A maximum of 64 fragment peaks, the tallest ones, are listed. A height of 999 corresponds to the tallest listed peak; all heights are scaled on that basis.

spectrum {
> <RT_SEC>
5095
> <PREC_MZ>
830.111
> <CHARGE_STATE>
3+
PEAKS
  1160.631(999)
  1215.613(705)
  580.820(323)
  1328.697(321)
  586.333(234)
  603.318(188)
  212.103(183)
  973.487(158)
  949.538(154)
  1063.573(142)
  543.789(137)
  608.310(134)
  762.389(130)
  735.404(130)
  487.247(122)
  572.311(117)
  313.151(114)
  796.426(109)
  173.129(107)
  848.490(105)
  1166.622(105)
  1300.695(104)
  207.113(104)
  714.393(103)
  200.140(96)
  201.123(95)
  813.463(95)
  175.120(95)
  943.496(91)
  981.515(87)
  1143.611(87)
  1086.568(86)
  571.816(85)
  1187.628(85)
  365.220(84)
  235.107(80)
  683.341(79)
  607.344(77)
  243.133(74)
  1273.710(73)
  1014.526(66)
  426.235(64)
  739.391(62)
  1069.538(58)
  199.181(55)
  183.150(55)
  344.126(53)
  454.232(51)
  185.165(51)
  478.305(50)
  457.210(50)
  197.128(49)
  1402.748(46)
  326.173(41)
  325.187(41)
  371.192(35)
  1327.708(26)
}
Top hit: FSSGLRNPNLEIPNTLQELFAK [99%]
Modified residues: none
Formula: C112H178N30O34
Monoisotopic mass: 2487.3122 Da
Intensity explained: 75%
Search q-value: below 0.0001
Protein: General transcription factor 3C polypeptide 1 (Gtf3c1, Q8K284)
Protein positions: 1372-1393
Protein's organism: Mus musculus
Precursor neutral mass: 2487.311 Da
What each peak is: 200.140 y2-H2O+, 201.123 y2-NH3+, 207.113 a2+, 212.103 internal NP, 235.107 b2+, 243.133 internal LE, 313.151 internal PNT, 325.187 internal PNL, 365.220 y3+, 371.192 internal LQE, 426.235 internal IPNT, 454.232 internal PNLE, 478.305 y4+, 487.247 b9++, 543.789 b10++, 571.816 y10-H2O++, 572.311 y10-NH3++, 580.820 y10++, 607.344 y5+, 608.310 b11++, 683.341 internal PNTLQE, 735.404 y6+, 762.389 b7+, 848.490 y7+, 949.538 y8+, 973.487 b9+, 1063.573 y9+, 1069.538 b10-NH3+, 1086.568 b10+, 1143.611 y10-NH3+, 1160.631 y10+, 1215.613 b11+, 1273.710 y11+, 1300.695 a12+, 1328.697 b12+, 1402.748 y12+

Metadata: Material from Mus musculus was analysed. Experimental condition: material: nuclear extract; extract: GFP-trap immunoprecipitate. The proteins had been digested by trypsin. Instrument: Q Exactive HF-X (fragmentation by HCD).